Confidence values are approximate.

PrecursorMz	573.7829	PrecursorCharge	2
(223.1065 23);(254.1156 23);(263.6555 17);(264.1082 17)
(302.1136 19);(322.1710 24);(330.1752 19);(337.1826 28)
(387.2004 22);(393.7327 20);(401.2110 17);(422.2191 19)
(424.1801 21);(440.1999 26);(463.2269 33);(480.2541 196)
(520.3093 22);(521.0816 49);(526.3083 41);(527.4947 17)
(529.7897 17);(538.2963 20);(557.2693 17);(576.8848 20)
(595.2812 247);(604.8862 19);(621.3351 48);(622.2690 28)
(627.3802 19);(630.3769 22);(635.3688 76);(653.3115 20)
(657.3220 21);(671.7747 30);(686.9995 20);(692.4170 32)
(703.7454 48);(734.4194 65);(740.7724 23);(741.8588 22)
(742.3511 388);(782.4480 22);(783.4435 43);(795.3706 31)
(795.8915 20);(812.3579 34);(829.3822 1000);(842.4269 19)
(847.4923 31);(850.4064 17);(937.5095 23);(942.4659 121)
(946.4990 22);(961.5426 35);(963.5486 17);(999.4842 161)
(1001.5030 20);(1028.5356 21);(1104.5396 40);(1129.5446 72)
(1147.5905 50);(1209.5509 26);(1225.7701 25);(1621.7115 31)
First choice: FGISFDTFGR 99%
Formula: C54H75N13O15 | Theoretical neutral mass: 1145.5506 Da | Intensity explained: 59% | Bonds covered: 6 of 9 | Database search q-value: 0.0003 | Source protein: Methionine--tRNA ligase, cytoplasmic (Mars1, Q68FL6) | Organism: Mus musculus | Precursor neutral mass: 1145.551 Da | Order not shown by the fragments: T7-R10
Fragment ions: 387.2004 [b4-H2O], 463.2269 [y4-NH3], 480.2541 [y4], 595.2812 [y5], 742.3511 [y6], 812.3579 [y7-NH3], 829.3822 [y7], 942.4659 [y8], 999.4842 [y9]

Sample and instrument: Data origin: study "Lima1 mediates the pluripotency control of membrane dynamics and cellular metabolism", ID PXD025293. Sampled organism(s): Mus musculus. Recorded for this sample: treatment: proximity-dependent biotinylation of Lima1 interactors; extract: anti-biotin antibody enrichment of biotinylated peptides. The digest was prepared with trypsin. Instrument | timsTOF Pro. The peak lists were processed by MaxQuant, which moves fragments of known charge to their 1+ m/z.